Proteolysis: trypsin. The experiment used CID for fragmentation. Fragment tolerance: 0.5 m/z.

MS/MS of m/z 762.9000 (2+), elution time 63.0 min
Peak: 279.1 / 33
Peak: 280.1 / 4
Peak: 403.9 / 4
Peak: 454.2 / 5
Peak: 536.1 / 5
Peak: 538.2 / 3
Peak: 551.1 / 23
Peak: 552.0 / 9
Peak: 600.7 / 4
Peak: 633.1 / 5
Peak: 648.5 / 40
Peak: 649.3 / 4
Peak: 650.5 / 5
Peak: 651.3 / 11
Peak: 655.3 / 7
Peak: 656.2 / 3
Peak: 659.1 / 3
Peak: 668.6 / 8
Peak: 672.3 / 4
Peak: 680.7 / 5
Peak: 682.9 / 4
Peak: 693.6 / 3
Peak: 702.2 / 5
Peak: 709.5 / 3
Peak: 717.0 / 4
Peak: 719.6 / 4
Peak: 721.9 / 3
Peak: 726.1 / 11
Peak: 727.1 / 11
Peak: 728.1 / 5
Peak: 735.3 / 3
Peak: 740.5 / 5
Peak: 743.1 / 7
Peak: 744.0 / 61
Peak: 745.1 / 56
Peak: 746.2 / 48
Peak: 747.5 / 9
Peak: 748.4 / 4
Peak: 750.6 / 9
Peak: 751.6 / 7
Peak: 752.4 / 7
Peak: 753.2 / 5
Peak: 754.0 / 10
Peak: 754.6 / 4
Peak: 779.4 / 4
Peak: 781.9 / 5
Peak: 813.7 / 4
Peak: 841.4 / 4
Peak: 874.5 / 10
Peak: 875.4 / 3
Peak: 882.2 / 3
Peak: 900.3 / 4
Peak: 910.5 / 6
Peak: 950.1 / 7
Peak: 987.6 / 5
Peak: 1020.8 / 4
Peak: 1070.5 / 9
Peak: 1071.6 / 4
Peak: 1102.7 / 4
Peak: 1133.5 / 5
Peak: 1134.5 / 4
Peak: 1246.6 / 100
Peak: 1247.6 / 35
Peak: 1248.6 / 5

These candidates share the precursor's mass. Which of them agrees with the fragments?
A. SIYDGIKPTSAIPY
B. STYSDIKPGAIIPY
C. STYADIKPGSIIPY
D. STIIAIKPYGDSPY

C fits best. b and y ions that find a matching peak: 10 for A, 8 for B, 16 for C and 8 for D.

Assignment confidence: secure, 99%
Labelled peaks:
| m/z | ion |
|---|---|
| 279.1 | y2 |
| 538.2 | b5 |
| 651.3 | b6 |
| 754.0 | p-H2O 2+ |
| 779.4 | b7 |
| 874.5 | y8 |
| 875.4 | y8 isotope |
| 987.6 | y9 |
| 1102.7 | y10 |
| 1133.5 | b11 |
| 1134.5 | b11 isotope |
| 1246.6 | b12 |
| 1247.6 | b12 isotope |